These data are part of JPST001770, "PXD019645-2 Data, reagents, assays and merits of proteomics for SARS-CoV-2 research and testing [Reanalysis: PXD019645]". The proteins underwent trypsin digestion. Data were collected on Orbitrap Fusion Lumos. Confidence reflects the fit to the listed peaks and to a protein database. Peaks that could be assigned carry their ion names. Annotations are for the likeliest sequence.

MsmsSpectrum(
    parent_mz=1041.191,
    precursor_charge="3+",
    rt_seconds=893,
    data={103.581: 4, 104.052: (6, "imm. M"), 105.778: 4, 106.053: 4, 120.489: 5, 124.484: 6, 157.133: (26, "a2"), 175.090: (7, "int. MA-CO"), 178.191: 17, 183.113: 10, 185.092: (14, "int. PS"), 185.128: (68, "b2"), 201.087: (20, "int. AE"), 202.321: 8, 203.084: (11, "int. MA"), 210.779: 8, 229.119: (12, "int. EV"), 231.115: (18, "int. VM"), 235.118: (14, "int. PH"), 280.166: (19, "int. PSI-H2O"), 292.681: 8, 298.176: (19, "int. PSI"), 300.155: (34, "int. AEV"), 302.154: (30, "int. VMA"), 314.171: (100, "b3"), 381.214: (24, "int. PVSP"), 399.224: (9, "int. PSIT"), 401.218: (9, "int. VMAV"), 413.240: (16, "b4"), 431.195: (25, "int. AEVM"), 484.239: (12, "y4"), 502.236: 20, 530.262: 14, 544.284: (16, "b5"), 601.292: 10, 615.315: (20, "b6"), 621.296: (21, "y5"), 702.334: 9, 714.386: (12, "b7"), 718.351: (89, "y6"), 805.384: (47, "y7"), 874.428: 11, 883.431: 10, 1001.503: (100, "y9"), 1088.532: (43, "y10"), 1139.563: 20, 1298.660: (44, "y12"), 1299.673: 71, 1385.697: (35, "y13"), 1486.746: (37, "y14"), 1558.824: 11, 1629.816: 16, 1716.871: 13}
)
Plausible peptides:
  IAEVMAVMPSITYSAATSPLSPVSPHYSSK | 0.99
Modifications: none; Formula: C139H221N33O44S2; Bond coverage: 15 of 29